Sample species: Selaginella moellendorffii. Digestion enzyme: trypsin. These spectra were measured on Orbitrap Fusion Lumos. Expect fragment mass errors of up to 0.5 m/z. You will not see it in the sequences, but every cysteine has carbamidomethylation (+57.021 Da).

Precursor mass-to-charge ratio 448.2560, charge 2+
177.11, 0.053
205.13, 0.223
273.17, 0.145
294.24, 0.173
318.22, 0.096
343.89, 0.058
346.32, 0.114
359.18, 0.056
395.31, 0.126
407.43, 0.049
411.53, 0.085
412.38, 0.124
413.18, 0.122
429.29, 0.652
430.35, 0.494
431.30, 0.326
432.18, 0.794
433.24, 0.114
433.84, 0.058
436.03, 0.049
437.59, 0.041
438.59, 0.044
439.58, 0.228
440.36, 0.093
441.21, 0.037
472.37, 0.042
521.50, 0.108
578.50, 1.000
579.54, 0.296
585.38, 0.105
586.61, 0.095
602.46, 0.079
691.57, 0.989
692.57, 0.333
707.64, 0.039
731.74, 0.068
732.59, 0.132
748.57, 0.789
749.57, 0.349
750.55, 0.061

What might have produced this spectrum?
FGLGNLFK
Probability correct: 99%

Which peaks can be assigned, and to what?
y5 578.50; y6 691.57; y7 748.57; y6 isotope 692.57; y5 isotope 579.54; precursor-H2O 2+ 439.58; b2 205.13; y2 294.24; b7-NH3 732.59; y6 2+ 346.32; y4 521.50; b6-NH3 585.38; b3 318.22; b6 602.46; a2 177.11; y3 407.43; b5-NH3 472.37

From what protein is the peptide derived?
DNA 3'-5' helicase (SELMODRAFT_431024, D8TBA1), residues 388 to 395 (not unique: other genes encoding it, 1).

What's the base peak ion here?
Ion: y5. m/z: 578.50. Corresponds to the last 5 residues (GNLFK), charge 1+.

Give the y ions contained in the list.
y2, y3, y4, y5, y6 and y7.